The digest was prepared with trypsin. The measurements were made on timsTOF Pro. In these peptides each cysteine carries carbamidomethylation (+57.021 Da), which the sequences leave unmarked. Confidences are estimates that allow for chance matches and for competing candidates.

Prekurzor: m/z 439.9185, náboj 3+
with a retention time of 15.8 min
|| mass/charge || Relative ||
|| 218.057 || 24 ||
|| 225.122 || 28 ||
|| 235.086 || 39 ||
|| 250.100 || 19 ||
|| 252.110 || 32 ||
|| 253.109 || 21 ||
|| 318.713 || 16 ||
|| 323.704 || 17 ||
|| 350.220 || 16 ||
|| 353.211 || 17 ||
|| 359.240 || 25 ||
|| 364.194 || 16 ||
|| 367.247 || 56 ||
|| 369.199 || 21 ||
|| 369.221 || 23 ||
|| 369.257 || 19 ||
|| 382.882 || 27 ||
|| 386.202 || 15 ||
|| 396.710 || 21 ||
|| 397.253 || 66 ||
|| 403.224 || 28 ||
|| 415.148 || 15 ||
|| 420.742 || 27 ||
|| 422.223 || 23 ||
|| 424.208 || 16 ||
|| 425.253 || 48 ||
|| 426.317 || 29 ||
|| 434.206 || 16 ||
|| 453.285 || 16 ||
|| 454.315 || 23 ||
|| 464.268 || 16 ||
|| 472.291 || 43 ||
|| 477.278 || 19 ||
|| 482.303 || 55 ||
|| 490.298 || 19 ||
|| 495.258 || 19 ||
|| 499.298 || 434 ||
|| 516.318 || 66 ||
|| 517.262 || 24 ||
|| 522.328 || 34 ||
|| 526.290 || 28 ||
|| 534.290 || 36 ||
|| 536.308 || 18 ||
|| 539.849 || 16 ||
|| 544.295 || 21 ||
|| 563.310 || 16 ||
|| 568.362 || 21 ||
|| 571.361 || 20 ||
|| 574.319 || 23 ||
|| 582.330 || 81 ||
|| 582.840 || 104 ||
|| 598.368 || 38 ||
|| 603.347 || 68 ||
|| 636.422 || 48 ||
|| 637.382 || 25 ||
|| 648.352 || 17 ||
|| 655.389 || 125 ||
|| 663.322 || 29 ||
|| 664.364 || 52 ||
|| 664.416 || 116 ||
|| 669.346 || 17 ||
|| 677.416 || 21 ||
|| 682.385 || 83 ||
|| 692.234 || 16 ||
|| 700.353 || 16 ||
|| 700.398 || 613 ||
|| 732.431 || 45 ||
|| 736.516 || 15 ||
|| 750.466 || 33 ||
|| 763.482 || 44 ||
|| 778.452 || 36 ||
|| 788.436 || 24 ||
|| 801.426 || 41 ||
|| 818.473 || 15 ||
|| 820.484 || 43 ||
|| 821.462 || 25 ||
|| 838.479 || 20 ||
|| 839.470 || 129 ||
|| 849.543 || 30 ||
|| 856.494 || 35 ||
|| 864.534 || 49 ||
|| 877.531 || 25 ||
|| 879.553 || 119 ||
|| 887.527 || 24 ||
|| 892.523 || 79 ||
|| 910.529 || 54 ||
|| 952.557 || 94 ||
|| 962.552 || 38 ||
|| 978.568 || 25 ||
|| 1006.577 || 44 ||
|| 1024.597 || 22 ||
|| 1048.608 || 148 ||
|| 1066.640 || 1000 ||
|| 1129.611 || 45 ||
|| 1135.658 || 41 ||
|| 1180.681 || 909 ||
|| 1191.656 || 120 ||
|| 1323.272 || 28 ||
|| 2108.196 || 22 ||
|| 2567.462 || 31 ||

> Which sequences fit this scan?
HNPIRPSIVER (99%)

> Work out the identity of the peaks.
mz,ion
235.09,b2-NH3
252.11,b2
367.25,int(PIR)
386.20,y3-NH3
403.22,y3
516.32,y4
526.29,int(PSIVE)
563.31,b10-H2O++
582.33,y10-NH3++
603.35,y5
664.42,int(PIRPSI)
682.39,y6-H2O
700.40,y6
838.48,y7-H2O
839.47,y7-NH3
856.49,y7
952.56,y8-NH3
1066.64,y9
1180.68,y10

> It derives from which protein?
AP-1 complex subunit gamma (EDS130_LOCUS9428, A0A813Z6F5, Adineta ricciae), residues 611 to 621 (shared; other genes: 2).

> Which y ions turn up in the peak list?
y3, y4, y5, y6, y7, y9 and y10.

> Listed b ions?
b2.

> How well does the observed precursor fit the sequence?
With a calculated m/z of 439.9177, the error comes to +1.8 ppm.